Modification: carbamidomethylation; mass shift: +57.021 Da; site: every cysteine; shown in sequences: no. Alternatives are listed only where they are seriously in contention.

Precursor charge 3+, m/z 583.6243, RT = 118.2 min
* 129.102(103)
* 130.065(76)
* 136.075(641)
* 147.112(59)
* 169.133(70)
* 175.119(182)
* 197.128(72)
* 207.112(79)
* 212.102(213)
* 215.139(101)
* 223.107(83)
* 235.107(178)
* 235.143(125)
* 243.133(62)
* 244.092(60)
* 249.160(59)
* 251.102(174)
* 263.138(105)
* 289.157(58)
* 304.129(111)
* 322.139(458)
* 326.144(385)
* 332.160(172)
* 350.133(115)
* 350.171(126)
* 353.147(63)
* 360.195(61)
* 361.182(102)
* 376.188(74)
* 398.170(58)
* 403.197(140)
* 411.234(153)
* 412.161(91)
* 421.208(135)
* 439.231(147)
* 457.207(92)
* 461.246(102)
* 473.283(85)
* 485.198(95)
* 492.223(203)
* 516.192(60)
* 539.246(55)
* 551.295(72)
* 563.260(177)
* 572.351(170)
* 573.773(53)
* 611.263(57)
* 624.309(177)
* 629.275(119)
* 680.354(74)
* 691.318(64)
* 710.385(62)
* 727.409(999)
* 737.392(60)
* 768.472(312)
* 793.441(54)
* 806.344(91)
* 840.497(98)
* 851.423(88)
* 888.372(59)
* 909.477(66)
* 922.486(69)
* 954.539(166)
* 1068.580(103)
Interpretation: ADYVEAGQM(ox)PVVLANR
Assignment confidence: 0.90
PTMs: oxidation on M9
Mass error: -3.0 ppm
Intensity explained: 23%
Bond coverage: 6 of 15
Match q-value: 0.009
Observed mass: 1747.851 Da
Residues the ladder does not order: A1-Y3, V4-M9, P10-V11, A14-N15
Peaks accounted for: 136.075 = imm. Y, 175.119 = y1, 322.139 = a3, 350.133 = b3, 360.195 = y3, 473.283 = y4, 572.351 = y5, 768.472 = y7

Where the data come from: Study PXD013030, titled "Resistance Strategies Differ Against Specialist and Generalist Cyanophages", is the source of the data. Recorded for this sample: organism: Synechococcus; treatment: cyanophage infection. Digestion: trypsin. Precursors were fragmented using HCD; instrument: Q Exactive.